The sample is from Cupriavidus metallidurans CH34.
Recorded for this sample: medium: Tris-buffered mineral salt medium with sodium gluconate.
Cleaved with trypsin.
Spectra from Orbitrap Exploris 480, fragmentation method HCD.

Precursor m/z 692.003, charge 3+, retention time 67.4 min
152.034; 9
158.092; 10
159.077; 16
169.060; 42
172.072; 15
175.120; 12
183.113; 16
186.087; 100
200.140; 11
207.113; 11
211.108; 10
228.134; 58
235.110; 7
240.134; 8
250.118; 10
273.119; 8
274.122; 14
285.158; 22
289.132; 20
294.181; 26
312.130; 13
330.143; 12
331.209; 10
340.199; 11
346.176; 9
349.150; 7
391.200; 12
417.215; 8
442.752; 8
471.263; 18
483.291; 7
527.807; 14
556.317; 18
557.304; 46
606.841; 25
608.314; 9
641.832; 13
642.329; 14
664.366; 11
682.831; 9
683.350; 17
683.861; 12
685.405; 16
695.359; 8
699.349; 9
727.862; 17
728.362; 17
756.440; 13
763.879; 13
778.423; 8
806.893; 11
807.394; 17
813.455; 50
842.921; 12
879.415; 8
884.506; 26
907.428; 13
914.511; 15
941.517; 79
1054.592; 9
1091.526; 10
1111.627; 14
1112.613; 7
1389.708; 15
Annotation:
- y2, 294.181
- y6, 664.366
- y8, 914.511
- y12 2+, 641.832
- y13 2+, 699.349
- y14 2+, 727.862
- y16 2+, 806.893
- b2, 228.134
- b3, 391.200
- b2-NH3, 211.108
- a2, 200.140
- y12 2+ 13C, 642.329
- y14 2+ 13C, 728.362
- y16 2+ 13C, 807.394
Suggested sequence: LNYASAGN(deam)GSSHHLAGELFK, fairly confident
PTMs: deamidation on N8
Monoisotopic mass: 2072.9916 Da
Share of listed intensity explained: 22%
Bond coverage: 9 of 19
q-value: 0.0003
Organism: Cupriavidus metallidurans
Residues the ladder does not order: L1-N2, S5-A6, G9-H12, H13-L14, A15-L18, F19-K20